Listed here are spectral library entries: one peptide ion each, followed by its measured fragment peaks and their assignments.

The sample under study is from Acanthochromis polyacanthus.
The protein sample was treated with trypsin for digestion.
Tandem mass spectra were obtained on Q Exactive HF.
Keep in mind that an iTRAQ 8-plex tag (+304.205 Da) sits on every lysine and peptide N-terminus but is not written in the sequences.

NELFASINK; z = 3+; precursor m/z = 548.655
102.06 6 imm(E)
103.05 2
139.09 20
141.09 5
141.10 18
143.10 37
145.11 33
147.11 26
149.12 22
157.10 5
159.08 3
159.10 3
161.11 8
163.10 6
165.12 5
173.13 16
188.11 2
191.12 3
197.09 6
198.08 3
201.11 19
201.12 3
201.18 83
202.09 7
203.18 11
205.19 27
215.12 11
219.11 2
219.19 100
221.19 17
223.20 30
229.12 2
233.13 10
244.09 2
280.16 12
282.17 3
284.18 28
288.14 9
305.21 37 whole tag
312.17 8
330.15 6
330.19 8
388.28 12
418.30 2
419.25 15 b1
420.24 10
451.32 70 y1
461.30 12
508.34 6
520.31 7 a2
530.36 16
531.37 3
565.36 41 y2
583.30 6
633.39 8 a3
660.39 2
661.38 50 b3
678.44 3 y3
730.37 3
765.48 6 y4
808.45 16 b4
879.49 6 b5
948.50 13 b6-H2O
966.52 3 b6
How sure: 99%

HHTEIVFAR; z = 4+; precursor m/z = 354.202
110.07 100 imm(H)
112.09 8 imm(R-NH3)
136.08 6
139.09 9
141.09 9
141.10 7
143.10 15
145.10 7
145.11 9
147.11 15
149.12 6
153.11 78
157.10 7
158.08 10
158.09 19 y1-NH3
159.10 16
160.09 50
161.11 12
162.09 18
163.10 37
163.11 9
165.12 10
166.10 18
174.13 7
175.12 81 y1
176.11 8
191.12 11 internal-FA-CO
201.18 34
203.18 10
205.19 9
219.11 8 internal-FA
219.19 22
221.10 8 internal-HT-H2O
221.19 7
229.13 14 y2-NH3
239.11 9 internal-HT
246.16 32 y2
268.20 12
268.70 32
269.20 10
276.17 9
290.17 18 b2^2
305.21 19 whole tag
317.69 9
318.68 12
322.24 6
323.22 12
331.69 27 b3-H2O^2
340.69 21 b3^2
368.16 6 internal-HTE
376.20 7 y3-NH3
382.21 10
383.20 9
391.21 6
391.29 8
393.22 77 y3
394.30 21
396.21 27 b4-H2O^2
405.21 31 b4^2
414.27 19 a1
418.30 11
442.27 50 b1
451.32 9
492.29 16 y4
How sure: 99%